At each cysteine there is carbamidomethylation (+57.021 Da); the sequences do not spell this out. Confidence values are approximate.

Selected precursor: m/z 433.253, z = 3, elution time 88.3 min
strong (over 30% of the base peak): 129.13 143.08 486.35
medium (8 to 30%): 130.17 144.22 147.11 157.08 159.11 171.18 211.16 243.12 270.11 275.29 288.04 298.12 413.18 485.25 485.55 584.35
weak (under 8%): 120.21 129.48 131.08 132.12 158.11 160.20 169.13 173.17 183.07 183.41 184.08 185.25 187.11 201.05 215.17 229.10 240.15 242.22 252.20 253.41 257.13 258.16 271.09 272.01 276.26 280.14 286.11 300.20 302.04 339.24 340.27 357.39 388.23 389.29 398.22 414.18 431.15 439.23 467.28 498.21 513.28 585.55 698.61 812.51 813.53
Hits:
- GIEWDLVPLKK | almost certain, 99%
Modifications: none; Monoisotopic mass: 1296.7442 Da; Share of listed intensity explained: 49%; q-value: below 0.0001; Taxon: Prymnesium parvum; Observed mass: 1296.737 Da; Order not fixed by the main ion series: G1-I2, D5-L6
Annotated peaks: 147.11 = y1, 275.29 = y2, 388.23 = y3, 485.25 = y4, 243.12 = y4++, 584.35 = y5, 812.51 = y7, 171.18 = b2, 300.20 = b3, 486.35 = b4, 129.13 = y1-H2O, 143.08 = a2, 159.11 = imm. W, 585.55 = y5 iso1

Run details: Sample origin: Prymnesium parvum. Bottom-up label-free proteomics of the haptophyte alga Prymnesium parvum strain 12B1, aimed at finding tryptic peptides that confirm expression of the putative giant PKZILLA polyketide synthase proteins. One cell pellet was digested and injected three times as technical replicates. Conditions of this sample: strain: 12B1; material: lyophilized cell pellet; extract: tryptic peptides (urea/SDS lysate). The enzyme used for digestion was trypsin. Setup: Orbitrap Fusion, HCD. MS2 resolution: low (0.5 m/z tolerance).